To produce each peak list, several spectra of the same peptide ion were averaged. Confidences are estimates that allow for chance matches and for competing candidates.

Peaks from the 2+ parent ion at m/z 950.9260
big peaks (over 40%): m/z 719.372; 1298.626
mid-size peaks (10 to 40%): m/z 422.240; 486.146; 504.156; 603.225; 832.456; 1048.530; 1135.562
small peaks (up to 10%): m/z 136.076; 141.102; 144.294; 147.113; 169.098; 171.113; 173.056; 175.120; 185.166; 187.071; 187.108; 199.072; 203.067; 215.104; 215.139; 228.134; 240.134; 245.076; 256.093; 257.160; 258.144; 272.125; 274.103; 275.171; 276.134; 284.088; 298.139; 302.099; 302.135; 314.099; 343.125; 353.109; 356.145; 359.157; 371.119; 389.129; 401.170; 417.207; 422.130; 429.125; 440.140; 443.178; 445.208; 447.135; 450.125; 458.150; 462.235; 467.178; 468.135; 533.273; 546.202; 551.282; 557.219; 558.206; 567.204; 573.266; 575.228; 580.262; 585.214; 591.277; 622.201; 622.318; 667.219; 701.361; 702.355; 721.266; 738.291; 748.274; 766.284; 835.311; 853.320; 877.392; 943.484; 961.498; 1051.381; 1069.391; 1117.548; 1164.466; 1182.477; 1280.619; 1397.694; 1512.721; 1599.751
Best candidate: GN[+0.9840]ESDVYSSEIPAEFQK
Match probability: 99%
Chemical formula: C82H121N19O33
Protein match: Valine--tRNA ligase (valS, P07118)
Position in protein: 318-334
Taxon: Escherichia coli
Peak annotations:
136.08 imm Y
141.10 int(PA-CO)
147.11 y1
169.10 int(PA)
173.06 b2
187.11 int(DV-CO)
203.07 int(SD)
215.10 int(DV)
245.08 int(N[+0.9840]E)
257.16 y2-H2O
258.14 y2-NH3
274.10 a3
275.17 y2
276.13 int(FQ)
284.09 b3-H2O
298.14 int(PAE)
302.10 b3
302.14 int(SDV)
371.12 b4-H2O
389.13 b4
422.24 y3
445.21 int(PAEF)
447.14 int(N[+0.9840]ESD)
467.18 int(YSSE)
486.15 b5-H2O
504.16 b5
533.27 y4-H2O
551.28 y4
573.27 int(PAEFQ)
575.23 a6
585.21 b6-H2O
603.23 b6
622.32 y5
701.36 y6-H2O
702.36 y6-H2O M+1
719.37 y6
738.29 a7
748.27 b7-H2O
766.28 b7
832.46 y7
835.31 b8-H2O
853.32 b8
943.48 y8-H2O
961.50 y8
1048.53 y9
1051.38 b10-H2O
1069.39 b10
1117.55 y10-H2O
1135.56 y10
1164.47 b11-H2O
1182.48 b11
1280.62 y11-H2O
1298.63 y11
1397.69 y12
1512.72 y13
1599.75 y14

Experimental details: Source organism: Escherichia coli. The fragmentation method was HCD.